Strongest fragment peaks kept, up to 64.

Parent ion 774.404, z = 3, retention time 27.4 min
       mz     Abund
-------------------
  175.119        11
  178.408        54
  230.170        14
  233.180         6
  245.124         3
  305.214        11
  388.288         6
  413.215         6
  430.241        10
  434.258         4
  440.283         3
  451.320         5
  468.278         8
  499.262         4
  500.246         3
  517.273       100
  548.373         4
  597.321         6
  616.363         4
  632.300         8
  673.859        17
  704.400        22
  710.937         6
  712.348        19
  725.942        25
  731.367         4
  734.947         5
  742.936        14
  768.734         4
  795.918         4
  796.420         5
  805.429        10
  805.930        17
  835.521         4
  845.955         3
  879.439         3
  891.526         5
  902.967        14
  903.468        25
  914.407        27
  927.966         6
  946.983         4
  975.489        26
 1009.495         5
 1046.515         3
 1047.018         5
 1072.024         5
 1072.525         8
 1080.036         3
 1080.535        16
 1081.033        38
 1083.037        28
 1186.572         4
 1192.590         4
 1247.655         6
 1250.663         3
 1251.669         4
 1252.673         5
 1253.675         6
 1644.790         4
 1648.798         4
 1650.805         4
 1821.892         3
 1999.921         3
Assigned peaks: 175.12 is y1 +R, 430.24 is y4 +PAS, 517.27 is y5 +S, 632.30 is y6 +D, 731.37 is y7 +V, 975.49 is y9 +PF, 704.40 is y10 2+ +K(+304.21), 805.43 is y12 2+ +SD, 468.28 is b1 +(+304.21)-Y, 597.32 is b2 +E, 712.35 is b3 +D, 914.41 is b5 +SD, 673.86 is b6 2+ +K(+304.21), 795.92 is b8 2+ +PF, 902.97 is b10 2+ +VD, 245.12 is y2-NH3, 413.22 is y4-NH3, 499.26 is y5-H2O, 500.25 is y5-NH3, 796.42 is y12-H2O 2+, 440.28 is a1, 305.21 is whole tag, 805.93 is y12 2+ isotope, 903.47 is b10 2+ isotope
Candidate sequences:
#1 (+304.21)-YEDSDK(+304.21)PFVDSPASR [99%]
Modified residues: a TMTpro tag on the N-terminus and a TMTpro tag on K6
Chemical formula: C90[13C]14H159N21[15N]4O34
Explained intensity: 52%
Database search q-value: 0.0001
Order not fixed by the main ion series: S4-D5, P7-F8, P12-S14

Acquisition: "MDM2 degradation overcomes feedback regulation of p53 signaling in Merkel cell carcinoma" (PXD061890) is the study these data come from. Taxonomy: Homo sapiens. Digestion of the proteins employed trypsin. Data were collected with HCD fragmentation on Orbitrap Fusion Lumos.